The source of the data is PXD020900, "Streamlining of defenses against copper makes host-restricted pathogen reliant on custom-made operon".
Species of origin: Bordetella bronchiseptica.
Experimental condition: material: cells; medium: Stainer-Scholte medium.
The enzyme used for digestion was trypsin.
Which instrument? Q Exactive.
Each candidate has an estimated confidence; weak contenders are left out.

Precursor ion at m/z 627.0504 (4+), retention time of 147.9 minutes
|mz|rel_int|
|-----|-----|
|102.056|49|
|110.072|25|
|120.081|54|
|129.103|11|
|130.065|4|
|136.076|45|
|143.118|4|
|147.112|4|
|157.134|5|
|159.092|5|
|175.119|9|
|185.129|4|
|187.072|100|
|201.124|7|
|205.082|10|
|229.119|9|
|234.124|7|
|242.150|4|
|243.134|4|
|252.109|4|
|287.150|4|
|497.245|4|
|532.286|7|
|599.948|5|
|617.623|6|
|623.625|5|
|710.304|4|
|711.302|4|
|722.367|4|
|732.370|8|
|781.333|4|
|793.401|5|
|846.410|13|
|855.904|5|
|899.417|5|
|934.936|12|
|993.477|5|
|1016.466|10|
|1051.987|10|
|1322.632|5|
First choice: FRVEAENFESIHNHSAYAVVEG
Conf.: near certain
PTMs: none
Molecular formula: C111H161N31O36
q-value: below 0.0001
Species: Bordetella bronchiseptica
Measured neutral mass: 2504.172 Da
Assigned peaks:
mz,ion
187.072,y2-H2O
120.081,imm(F)
102.056,imm(E)
136.076,imm(Y)
110.072,imm(H)
846.410,b7
934.936,b16(2+)
1016.466,b17(2+)
1051.987,b18(2+)
205.082,y2
229.119,int VE
732.370,b6
201.124,int SI
532.286,b4
855.904,b14(2+)
899.417,b15(2+)
1322.632,b11
599.948,b15(3+)
623.625,b16(3+)
993.477,b8
252.109,int HN
287.150,b2-NH3
497.245,b8(2+)